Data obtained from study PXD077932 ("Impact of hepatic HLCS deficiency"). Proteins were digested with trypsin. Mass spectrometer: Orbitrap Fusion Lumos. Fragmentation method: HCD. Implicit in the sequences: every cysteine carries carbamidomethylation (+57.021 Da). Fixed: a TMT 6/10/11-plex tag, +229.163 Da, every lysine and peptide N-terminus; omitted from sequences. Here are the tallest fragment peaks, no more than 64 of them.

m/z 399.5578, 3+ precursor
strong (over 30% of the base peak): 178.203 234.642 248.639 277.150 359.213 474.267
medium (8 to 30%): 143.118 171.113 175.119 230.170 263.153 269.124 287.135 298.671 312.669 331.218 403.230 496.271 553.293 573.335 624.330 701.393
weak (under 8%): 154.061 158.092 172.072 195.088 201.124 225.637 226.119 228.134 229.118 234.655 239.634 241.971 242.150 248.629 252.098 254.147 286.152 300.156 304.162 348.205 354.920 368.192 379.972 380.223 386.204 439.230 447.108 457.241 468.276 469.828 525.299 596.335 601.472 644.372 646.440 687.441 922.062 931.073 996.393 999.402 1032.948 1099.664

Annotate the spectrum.
175.12 is y1 +R, 304.16 is y2 +E, 403.23 is y3 +V, 474.27 is y4 +A, 573.34 is y5 +V, 644.37 is y6 +A, 701.39 is y7 +G, 359.21 is b1 +E, 496.27 is b2 +H, 248.64 is b2^2+, 553.29 is b3 +G, 277.15 is b3^2+, 624.33 is b4 +A, 312.67 is b4^2+, 158.09 is y1-17, 286.15 is y2-18, 287.14 is y2-17, 386.20 is y3-17, 457.24 is y4-17, 239.63 is b2-18^2+, 331.22 is a1, 468.28 is a2, 525.30 is a3, 596.34 is a4, 143.12 is int. AV-28, 171.11 is int. AV, 195.09 is int. HG, 201.12 is int. VE-28, 228.13 is int. GAV, 229.12 is int. VE, 242.15 is int. AVA, 300.16 is int. AVE, 230.17 is cleaved tag

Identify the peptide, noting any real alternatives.
EHGAVAVER - very high, 99%